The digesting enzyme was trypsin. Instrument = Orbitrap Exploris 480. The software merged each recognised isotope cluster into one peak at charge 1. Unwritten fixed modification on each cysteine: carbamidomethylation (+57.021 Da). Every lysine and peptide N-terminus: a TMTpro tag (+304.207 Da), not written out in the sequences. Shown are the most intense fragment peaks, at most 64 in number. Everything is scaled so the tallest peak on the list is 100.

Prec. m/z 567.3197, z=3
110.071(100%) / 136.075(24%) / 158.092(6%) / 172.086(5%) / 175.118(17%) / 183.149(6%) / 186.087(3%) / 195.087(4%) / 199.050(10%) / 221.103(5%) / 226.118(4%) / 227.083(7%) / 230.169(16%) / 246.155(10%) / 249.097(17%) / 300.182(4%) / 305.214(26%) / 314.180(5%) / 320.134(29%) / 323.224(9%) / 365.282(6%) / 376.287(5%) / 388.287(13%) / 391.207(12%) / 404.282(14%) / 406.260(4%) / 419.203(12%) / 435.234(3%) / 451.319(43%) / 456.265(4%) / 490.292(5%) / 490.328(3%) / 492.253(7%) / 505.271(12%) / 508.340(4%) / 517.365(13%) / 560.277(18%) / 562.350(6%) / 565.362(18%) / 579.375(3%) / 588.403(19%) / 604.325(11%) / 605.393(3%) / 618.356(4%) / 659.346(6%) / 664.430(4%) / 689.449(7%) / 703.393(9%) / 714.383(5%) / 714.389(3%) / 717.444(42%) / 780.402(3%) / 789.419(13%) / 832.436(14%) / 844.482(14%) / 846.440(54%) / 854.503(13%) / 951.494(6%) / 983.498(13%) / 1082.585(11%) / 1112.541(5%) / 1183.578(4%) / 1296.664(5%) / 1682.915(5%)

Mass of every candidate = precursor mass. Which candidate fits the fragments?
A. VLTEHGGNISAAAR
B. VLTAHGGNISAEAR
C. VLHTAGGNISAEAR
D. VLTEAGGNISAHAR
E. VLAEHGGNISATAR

Selected: E, VLAEHGGNISATAR. Totals of matched b and y ions: 6 for A, 7 for B, 6 for C, 6 for D and 18 for E.

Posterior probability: 99%
Peak annotations:
- 110.07: immonium H
- 158.09: y(1)-NH3
- 175.12: y(1)
- 195.09: int(HG)
- 246.16: y(2)
- 305.21: intact tag
- 376.29: a(1)
- 404.28: b(1)
- 456.27: b(6)++
- 492.25: y(10)++
- 505.27: y(5)
- 517.37: b(2)
- 588.40: b(3)
- 618.36: y(6)
- 689.45: a(4)
- 714.39: y(7)-H2O
- 717.44: b(4)
- 789.42: y(8)
- 846.44: y(9)
- 854.50: b(5)
- 983.50: y(10)
- 1082.59: b(8)
- 1112.54: y(11)
- 1183.58: y(12)
- 1296.66: y(13)